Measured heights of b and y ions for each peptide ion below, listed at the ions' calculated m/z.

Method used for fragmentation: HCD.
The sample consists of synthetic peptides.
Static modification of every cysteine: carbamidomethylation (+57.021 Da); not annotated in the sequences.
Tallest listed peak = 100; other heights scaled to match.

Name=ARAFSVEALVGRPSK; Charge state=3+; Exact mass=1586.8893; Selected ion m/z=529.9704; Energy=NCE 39
> 147.113 (rel. int. 6) y1
> 228.146 (rel. int. 3) b2
> 234.145 (rel. int. 4) y2
> 267.145 (rel. int. 2) b5++
> 272.664 (rel. int. 1) y5++
> 299.183 (rel. int. 2) b3
> 316.679 (rel. int. 1) b6++
> 322.198 (rel. int. 10) y6++
> 331.198 (rel. int. 17) y3
> 378.740 (rel. int. 4) y7++
> 381.201 (rel. int. 5) b7++
> 414.259 (rel. int. 2) y8++
> 416.719 (rel. int. 2) b8++
> 446.251 (rel. int. 7) b4
> 478.780 (rel. int. 1) y9++
> 487.299 (rel. int. 3) y4
> 533.283 (rel. int. 46) b5
> 544.320 (rel. int. 90) y5
> 632.352 (rel. int. 48) b6
> 643.389 (rel. int. 100) y6
> 677.883 (rel. int. 1) b13++
> 756.473 (rel. int. 35) y7
> 761.394 (rel. int. 82) b7
> 827.510 (rel. int. 27) y8
> 832.431 (rel. int. 51) b8
> 945.515 (rel. int. 12) b9
> 956.552 (rel. int. 9) y9
> 1044.584 (rel. int. 1) b10
> 1101.605 (rel. int. 1) b11
//

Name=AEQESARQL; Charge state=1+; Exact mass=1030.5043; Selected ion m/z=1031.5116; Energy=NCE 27
> 545.220 (rel. int. 13) b5
> 574.331 (rel. int. 51) y5
> 772.358 (rel. int. 66) b7
> 831.432 (rel. int. 100) y7
> 900.417 (rel. int. 27) b8
//

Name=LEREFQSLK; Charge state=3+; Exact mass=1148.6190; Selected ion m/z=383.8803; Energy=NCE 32
> 147.113 (rel. int. 100) y1
> 200.121 (rel. int. 1) b3++
> 243.134 (rel. int. 6) b2
> 260.197 (rel. int. 26) y2
> 264.642 (rel. int. 2) b4++
> 338.177 (rel. int. 2) b5++
> 347.229 (rel. int. 34) y3
> 399.235 (rel. int. 10) b3
> 454.253 (rel. int. 25) y7++
> 475.287 (rel. int. 6) y4
> 518.775 (rel. int. 69) y8++
> 528.278 (rel. int. 19) b4
> 622.356 (rel. int. 4) y5
> 675.346 (rel. int. 13) b5
> 751.398 (rel. int. 5) y6
> 803.405 (rel. int. 4) b6
> 890.437 (rel. int. 18) b7
//

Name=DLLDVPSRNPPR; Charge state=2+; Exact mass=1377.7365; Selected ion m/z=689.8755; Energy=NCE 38
> 175.119 (rel. int. 10) y1
> 229.118 (rel. int. 33) b2
> 272.172 (rel. int. 2) y2
> 342.202 (rel. int. 10) b3
> 363.704 (rel. int. 1) y6++
> 369.224 (rel. int. 14) y3
> 412.230 (rel. int. 14) y7++
> 457.229 (rel. int. 14) b4
> 461.764 (rel. int. 100) y8++
> 483.267 (rel. int. 6) y4
> 519.278 (rel. int. 4) y9++
> 556.298 (rel. int. 1) b5
> 575.820 (rel. int. 3) y10++
> 632.362 (rel. int. 25) y11++
> 639.369 (rel. int. 1) y5
> 726.401 (rel. int. 1) y6
> 823.453 (rel. int. 6) y7
> 896.484 (rel. int. 2) b8
> 922.522 (rel. int. 1) y8
> 1010.527 (rel. int. 5) b9
> 1037.549 (rel. int. 1) y9
> 1107.579 (rel. int. 1) b10
> 1150.633 (rel. int. 1) y10
> 1204.632 (rel. int. 1) b11
//

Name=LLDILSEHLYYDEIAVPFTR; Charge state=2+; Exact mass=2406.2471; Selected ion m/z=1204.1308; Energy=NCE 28
> 175.119 (rel. int. 9) y1
> 342.202 (rel. int. 16) b3
> 455.286 (rel. int. 9) b4
> 520.288 (rel. int. 100) y4
> 619.356 (rel. int. 13) y5
> 690.393 (rel. int. 18) y6
> 784.445 (rel. int. 7) b7
> 812.412 (rel. int. 5) y13++
> 920.449 (rel. int. 6) y15++
> 921.504 (rel. int. 20) b8
> 932.520 (rel. int. 21) y8
> 1033.533 (rel. int. 30) y17++
> 1034.588 (rel. int. 34) b9
> 1047.547 (rel. int. 8) y9
> 1091.047 (rel. int. 6) y18++
> 1197.651 (rel. int. 18) b10
> 1210.610 (rel. int. 8) y10
> 1373.674 (rel. int. 35) y11
> 1486.758 (rel. int. 18) y12
//

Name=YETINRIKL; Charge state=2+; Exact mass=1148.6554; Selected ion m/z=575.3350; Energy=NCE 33
> 132.102 (rel. int. 3) y1
> 260.197 (rel. int. 12) y2
> 293.113 (rel. int. 42) b2
> 322.216 (rel. int. 1) y5++
> 373.281 (rel. int. 1) y3
> 378.758 (rel. int. 1) y6++
> 389.198 (rel. int. 2) b6++
> 394.161 (rel. int. 11) b3
> 429.282 (rel. int. 11) y7++
> 445.740 (rel. int. 1) b7++
> 493.803 (rel. int. 6) y8++
> 509.788 (rel. int. 2) b8++
> 529.382 (rel. int. 5) y4
> 643.425 (rel. int. 31) y5
> 756.509 (rel. int. 25) y6
> 777.389 (rel. int. 14) b6
> 857.557 (rel. int. 100) y7
> 890.473 (rel. int. 11) b7
> 986.599 (rel. int. 25) y8
> 1018.568 (rel. int. 3) b8
//

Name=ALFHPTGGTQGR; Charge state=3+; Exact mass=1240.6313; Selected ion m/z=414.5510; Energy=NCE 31
> 175.119 (rel. int. 4) y1
> 180.603 (rel. int. 1) y3++
> 185.128 (rel. int. 6) b2
> 231.127 (rel. int. 1) y4++
> 232.140 (rel. int. 6) y2
> 360.199 (rel. int. 7) y3
> 387.199 (rel. int. 9) y8++
> 455.728 (rel. int. 5) y9++
> 461.247 (rel. int. 2) y4
> 469.256 (rel. int. 2) b4
> 518.268 (rel. int. 2) y5
> 529.262 (rel. int. 2) y10++
> 575.290 (rel. int. 12) y6
> 585.804 (rel. int. 1) y11++
> 676.337 (rel. int. 10) y7
> 773.390 (rel. int. 100) y8
> 781.399 (rel. int. 1) b8
> 910.449 (rel. int. 1) y9
//

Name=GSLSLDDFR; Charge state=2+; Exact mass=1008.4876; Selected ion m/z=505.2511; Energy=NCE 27
> 145.061 (rel. int. 6) b2
> 175.119 (rel. int. 2) y1
> 258.145 (rel. int. 6) b3
> 322.187 (rel. int. 33) y2
> 333.166 (rel. int. 2) y5++
> 345.177 (rel. int. 9) b4
> 376.682 (rel. int. 1) y6++
> 433.224 (rel. int. 9) y7++
> 437.214 (rel. int. 9) y3
> 458.261 (rel. int. 1) b5
> 476.740 (rel. int. 1) y8++
> 552.241 (rel. int. 36) y4
> 573.288 (rel. int. 1) b6
> 665.325 (rel. int. 44) y5
> 688.315 (rel. int. 1) b7
> 752.357 (rel. int. 100) y6
> 865.441 (rel. int. 10) y7
//

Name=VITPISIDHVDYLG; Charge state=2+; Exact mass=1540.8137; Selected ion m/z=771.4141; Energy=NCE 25
> 189.123 (rel. int. 22) y2
> 213.160 (rel. int. 100) b2
> 314.207 (rel. int. 69) b3
> 352.187 (rel. int. 6) y3
> 411.260 (rel. int. 2) b4
> 467.214 (rel. int. 2) y4
> 524.344 (rel. int. 4) b5
> 566.282 (rel. int. 2) y5
> 566.288 (rel. int. 2) y10++
> 595.824 (rel. int. 3) b11++
> 611.376 (rel. int. 2) b6
> 614.814 (rel. int. 73) y11++
> 665.338 (rel. int. 67) y12++
> 677.356 (rel. int. 23) b12++
> 703.341 (rel. int. 4) y6
> 721.880 (rel. int. 1) y13++
> 724.460 (rel. int. 1) b7
> 733.898 (rel. int. 12) b13++
> 818.368 (rel. int. 6) y7
> 839.487 (rel. int. 1) b8
> 931.452 (rel. int. 4) y8
> 976.546 (rel. int. 1) b9
> 1018.484 (rel. int. 14) y9
> 1075.615 (rel. int. 3) b10
> 1131.568 (rel. int. 4) y10
> 1190.642 (rel. int. 5) b11
> 1228.621 (rel. int. 66) y11
> 1329.668 (rel. int. 32) y12
> 1353.705 (rel. int. 14) b12
> 1442.753 (rel. int. 1) y13
//

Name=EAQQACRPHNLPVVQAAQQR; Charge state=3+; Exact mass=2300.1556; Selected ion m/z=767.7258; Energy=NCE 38
> 175.119 (rel. int. 25) y1
> 502.273 (rel. int. 14) y4
> 539.746 (rel. int. 15) b9++
> 573.310 (rel. int. 25) y5
> 596.767 (rel. int. 20) b10++
> 701.369 (rel. int. 33) y6
> 800.437 (rel. int. 44) y7
> 899.506 (rel. int. 12) y8
> 922.987 (rel. int. 30) y16++
> 987.016 (rel. int. 11) y17++
> 996.559 (rel. int. 100) y9
//

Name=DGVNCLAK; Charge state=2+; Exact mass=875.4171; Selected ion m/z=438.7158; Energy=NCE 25
> 147.113 (rel. int. 35) y1
> 173.056 (rel. int. 13) b2
> 218.150 (rel. int. 13) y2
> 272.124 (rel. int. 9) b3
> 303.157 (rel. int. 2) y5++
> 331.234 (rel. int. 5) y3
> 352.692 (rel. int. 8) y6++
> 381.202 (rel. int. 3) y7++
> 386.167 (rel. int. 2) b4
> 491.265 (rel. int. 14) y4
> 546.198 (rel. int. 1) b5
> 605.308 (rel. int. 100) y5
> 659.282 (rel. int. 2) b6
> 704.376 (rel. int. 17) y6
> 730.319 (rel. int. 1) b7
> 761.397 (rel. int. 3) y7
//

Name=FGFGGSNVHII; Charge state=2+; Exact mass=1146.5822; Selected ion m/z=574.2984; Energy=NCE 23
> 132.102 (rel. int. 76) y1
> 205.097 (rel. int. 44) b2
> 245.186 (rel. int. 34) y2
> 352.166 (rel. int. 31) b3
> 472.253 (rel. int. 62) y9++
> 500.764 (rel. int. 23) y10++
> 739.410 (rel. int. 23) y7
> 796.431 (rel. int. 100) y8
> 943.500 (rel. int. 25) y9
> 1000.521 (rel. int. 25) y10
//

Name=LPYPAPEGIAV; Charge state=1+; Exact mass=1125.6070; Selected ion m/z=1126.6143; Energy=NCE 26
> 211.144 (rel. int. 3) b2
> 374.207 (rel. int. 4) b3
> 471.260 (rel. int. 4) b4
> 542.297 (rel. int. 26) b5
> 585.324 (rel. int. 59) y6
> 639.350 (rel. int. 1) b6
> 656.361 (rel. int. 3) y7
> 753.414 (rel. int. 100) y8
> 768.393 (rel. int. 14) b7
> 825.414 (rel. int. 9) b8
> 916.477 (rel. int. 25) y9
> 938.498 (rel. int. 37) b9
> 1009.535 (rel. int. 20) b10
> 1013.530 (rel. int. 14) y10
//